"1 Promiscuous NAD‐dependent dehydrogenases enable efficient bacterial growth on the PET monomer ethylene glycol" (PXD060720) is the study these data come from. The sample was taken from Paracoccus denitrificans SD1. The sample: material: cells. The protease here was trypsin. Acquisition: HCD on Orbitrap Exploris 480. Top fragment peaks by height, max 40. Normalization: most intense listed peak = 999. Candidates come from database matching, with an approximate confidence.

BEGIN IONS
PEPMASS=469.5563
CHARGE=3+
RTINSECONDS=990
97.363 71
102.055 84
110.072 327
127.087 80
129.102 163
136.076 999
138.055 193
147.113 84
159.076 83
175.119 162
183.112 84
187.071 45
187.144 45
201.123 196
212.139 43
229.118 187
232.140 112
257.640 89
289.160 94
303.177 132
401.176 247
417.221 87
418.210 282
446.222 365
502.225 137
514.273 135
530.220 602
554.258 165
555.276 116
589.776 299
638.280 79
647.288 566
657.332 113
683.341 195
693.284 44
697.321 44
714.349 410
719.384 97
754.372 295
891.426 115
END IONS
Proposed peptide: IDASEHAQHWGR
Certainty: secure, 99%
Alternative assignments: nothing close
Formula: C60H87N21O19
Monoisotopic mass: 1405.6487 Da
Mass error: -1.2 ppm
Intensity explained: 46%
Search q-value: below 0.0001
Protein match: Putative helicase/exonuclease (Pden_2795, A1B5T5)
Position in protein: 136-147
Residues the ladder does not order: S4-E5, H9-W10
Fragment assignments: 102.055 imm E, 110.072 imm H, 159.076 internal AS, 175.119 y1+, 187.071 internal DA, 201.123 a2+, 229.118 b2+, 232.140 y2+, 446.222 y7++, 502.225 y8-NH3++, 554.258 y9++, 555.276 y4+, 589.776 y10++, 638.280 y11-H2O++, 647.288 y11++, 683.341 y5+, 754.372 y6+, 891.426 y7+